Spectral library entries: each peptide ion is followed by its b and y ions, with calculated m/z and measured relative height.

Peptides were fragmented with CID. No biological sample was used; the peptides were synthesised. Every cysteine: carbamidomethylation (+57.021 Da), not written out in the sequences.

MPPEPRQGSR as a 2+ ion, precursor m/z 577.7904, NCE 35
1023.533, 57 y9
980.462, 171 b9
926.480, 257 y8
893.430, 29 b8
836.408, 57 b7
829.427, 200 y7
708.350, 86 b6
700.385, 628 y6
603.332, 57 y5
552.249, 57 b5
512.270, 829 y9 2+
490.735, 400 b9 2+
463.744, 771 y8 2+
455.196, 400 b4
447.231, 143 y4
415.217, 86 y7 2+
350.696, 1000 y6 2+
326.153, 57 b3
319.172, 57 y3
262.151, 57 y2
229.101, 57 b2
175.119, 57 y1

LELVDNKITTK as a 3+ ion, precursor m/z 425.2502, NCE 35
684.356, 20 b6
580.830, 200 y10 2+
570.313, 10 b5
516.308, 1000 y9 2+
513.795, 40 b9 2+
459.766, 70 y8 2+
410.232, 30 y7 2+
356.218, 20 b3
352.719, 40 y6 2+
243.134, 150 b2

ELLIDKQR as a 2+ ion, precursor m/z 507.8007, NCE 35
885.552, 20 y7
772.468, 310 y6
659.383, 620 y5
584.329, 150 b5
546.299, 680 y4
469.302, 70 b4
443.279, 340 y7 2+
431.272, 1000 y3
386.737, 800 y6 2+
356.716, 40 b6 2+
356.218, 280 b3
330.195, 120 y5 2+
303.178, 90 y2
273.653, 20 y4 2+
243.134, 280 b2
175.119, 20 y1

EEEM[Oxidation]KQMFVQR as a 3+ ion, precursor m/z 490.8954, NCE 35
791.324, 20 b6
680.355, 250 y5
663.265, 30 b5
606.797, 340 y9 2+
584.754, 20 b9 2+
549.314, 1000 y4
542.276, 430 y8 2+
535.170, 60 b4
468.758, 220 y7 2+
461.686, 80 b7 2+
404.710, 210 y6 2+
402.246, 820 y3
396.166, 30 b6 2+
388.135, 40 b3
340.681, 80 y5 2+
332.136, 70 b5 2+
303.178, 350 y2
275.161, 200 y4 2+
259.092, 20 b2
201.627, 40 y3 2+
175.119, 40 y1

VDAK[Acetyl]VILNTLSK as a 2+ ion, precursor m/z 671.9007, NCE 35
1196.688, 60 b11
1128.699, 50 y10
1109.656, 230 b10
1057.662, 100 y9
996.572, 90 b9
895.525, 100 b8
887.556, 790 y8
788.488, 1000 y7
781.482, 310 b7
675.404, 20 y6
622.366, 20 y11 2+
564.853, 300 y10 2+
562.320, 540 y5
555.314, 430 b5
529.334, 100 y9 2+
456.245, 380 b4
448.277, 150 y4
347.229, 100 y3
286.140, 30 b3
234.145, 190 y2
215.103, 30 b2

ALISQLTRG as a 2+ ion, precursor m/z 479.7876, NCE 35
774.447, 360 y7
727.435, 40 b7
661.363, 840 y6
626.387, 100 b6
574.331, 540 y5
513.303, 120 b5
446.272, 380 y4
444.269, 80 y8 2+
442.272, 160 b8 2+
387.727, 1000 y7 2+
385.245, 230 b4
333.188, 210 y3
298.213, 140 b3
287.669, 30 y5 2+
232.140, 70 y2
185.128, 180 b2

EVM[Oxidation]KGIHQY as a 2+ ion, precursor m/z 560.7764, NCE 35
939.472, 20 b8
892.435, 120 y7
811.413, 460 b7
745.399, 180 y6
674.354, 210 b6
617.304, 330 y5
561.270, 20 b5
504.249, 20 b4
496.255, 200 y8 2+
470.239, 820 b8 2+
447.199, 1000 y3
406.210, 20 b7 2+
376.154, 60 b3
310.140, 240 y2
229.118, 20 b2
182.081, 20 y1